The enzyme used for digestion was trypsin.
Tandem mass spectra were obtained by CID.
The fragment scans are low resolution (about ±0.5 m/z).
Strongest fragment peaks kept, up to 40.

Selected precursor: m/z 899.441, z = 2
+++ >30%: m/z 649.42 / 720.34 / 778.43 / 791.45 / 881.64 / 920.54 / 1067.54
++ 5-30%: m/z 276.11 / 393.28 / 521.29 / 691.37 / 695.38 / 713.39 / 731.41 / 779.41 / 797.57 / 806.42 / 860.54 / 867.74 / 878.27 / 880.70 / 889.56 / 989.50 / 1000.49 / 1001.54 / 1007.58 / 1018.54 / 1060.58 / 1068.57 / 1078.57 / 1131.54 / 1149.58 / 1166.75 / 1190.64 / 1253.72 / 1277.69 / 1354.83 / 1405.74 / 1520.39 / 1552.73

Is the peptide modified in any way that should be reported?
No, nothing to report.

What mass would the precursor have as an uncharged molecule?
1796.867 Da = 2 × (m/z − 1.00728).

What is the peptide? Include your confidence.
{"SVEQTSVFEAAQQFAR": "very high"}

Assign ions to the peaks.
y(3) = 393.28 | y(4) = 521.29 | y(5) = 649.42 | b(7)-H2O = 713.39 | y(6) = 720.34 | b(7) = 731.41 | y(7) = 791.45 | y(14)-H2O^2 = 797.57 | y(14)^2 = 806.42 | b(8)-H2O = 860.54 | b(8) = 878.27 | y(8) = 920.54 | b(9)-H2O = 989.50 | b(9) = 1007.58 | b(10)-H2O = 1060.58 | y(9) = 1067.54 | y(9) iso1 = 1068.57 | b(10) = 1078.57 | b(11)-H2O = 1131.54 | b(11) = 1149.58 | y(10) = 1166.75 | y(11) = 1253.72 | b(12) = 1277.69 | y(12) = 1354.83 | b(13) = 1405.74 | b(14) = 1552.73